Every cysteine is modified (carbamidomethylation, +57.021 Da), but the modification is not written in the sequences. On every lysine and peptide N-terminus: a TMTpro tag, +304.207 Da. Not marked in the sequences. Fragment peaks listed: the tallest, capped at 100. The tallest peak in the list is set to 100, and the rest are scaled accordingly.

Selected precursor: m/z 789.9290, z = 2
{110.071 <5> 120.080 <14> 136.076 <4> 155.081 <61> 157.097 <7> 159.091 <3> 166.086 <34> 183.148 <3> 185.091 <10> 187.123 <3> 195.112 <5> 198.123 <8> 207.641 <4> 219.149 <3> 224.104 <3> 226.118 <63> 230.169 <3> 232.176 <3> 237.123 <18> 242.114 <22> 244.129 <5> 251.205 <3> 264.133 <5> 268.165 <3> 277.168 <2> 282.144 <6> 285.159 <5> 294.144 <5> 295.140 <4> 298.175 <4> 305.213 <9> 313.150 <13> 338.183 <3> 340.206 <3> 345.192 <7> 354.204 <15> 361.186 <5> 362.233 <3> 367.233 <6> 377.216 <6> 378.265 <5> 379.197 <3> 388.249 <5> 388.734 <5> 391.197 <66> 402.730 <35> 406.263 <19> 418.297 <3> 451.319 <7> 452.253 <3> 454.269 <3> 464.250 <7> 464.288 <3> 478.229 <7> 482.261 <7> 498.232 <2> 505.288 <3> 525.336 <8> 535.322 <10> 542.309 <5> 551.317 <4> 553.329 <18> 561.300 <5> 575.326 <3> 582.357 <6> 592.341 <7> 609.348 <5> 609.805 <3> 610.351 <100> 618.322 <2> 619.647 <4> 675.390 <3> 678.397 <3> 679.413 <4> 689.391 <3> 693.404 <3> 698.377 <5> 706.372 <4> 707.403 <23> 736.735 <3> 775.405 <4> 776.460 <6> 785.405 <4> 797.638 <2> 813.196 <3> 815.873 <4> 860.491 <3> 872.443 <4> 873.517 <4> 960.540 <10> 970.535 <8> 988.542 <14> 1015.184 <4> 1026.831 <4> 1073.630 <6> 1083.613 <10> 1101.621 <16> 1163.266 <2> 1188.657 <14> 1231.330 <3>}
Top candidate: TFGPPPSLSPGAF (prob. 99%)
PTMs: only the fixed ones | Calculated mass: 1577.8414 Da | Precursor mass error: +1.3 ppm | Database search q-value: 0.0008 | Protein's organism: Homo sapiens | Order taken from the database: P6-S7
Ions assigned: imm(F) at 120.080 | int GP at 155.081 | int PS-CO at 157.097 | y1 at 166.086 | int PS at 185.091 | int PP at 195.112 | int SPG-H2O at 224.104 | int PGA at 226.118 | y2 at 237.123 | int SPG at 242.114 | int PPS-H2O at 264.133 | int PPS at 282.144 | y3 at 294.144 | int PSL at 298.175 | intact tag at 305.213 | int SPGA at 313.150 | a1 at 378.265 | int PPPS at 379.197 | y4 at 391.197 | b1 at 406.263 | y5 at 478.229 | int PPSLS at 482.261 | a2 at 525.336 | b2-H2O at 535.322 | b2 at 553.329 | a3 at 582.357 | b3-H2O at 592.341 | b3 at 610.351 | a4 at 679.413 | b4-H2O at 689.391 | b4 at 707.403 | y8 at 775.405 | y9 at 872.443 | a7 at 960.540 | b7-H2O at 970.535 | b7 at 988.542 | a8 at 1073.630 | b8-H2O at 1083.613 | b8 at 1101.621 | b9 at 1188.657

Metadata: Taxon: Homo sapiens. Sample conditions: run type: fraction series; material: spinal cord tissue; extract: high-pH reversed-phase peptide fraction; fraction: 05. Proteolysis was carried out with trypsin. Setup: Orbitrap Astral, HCD.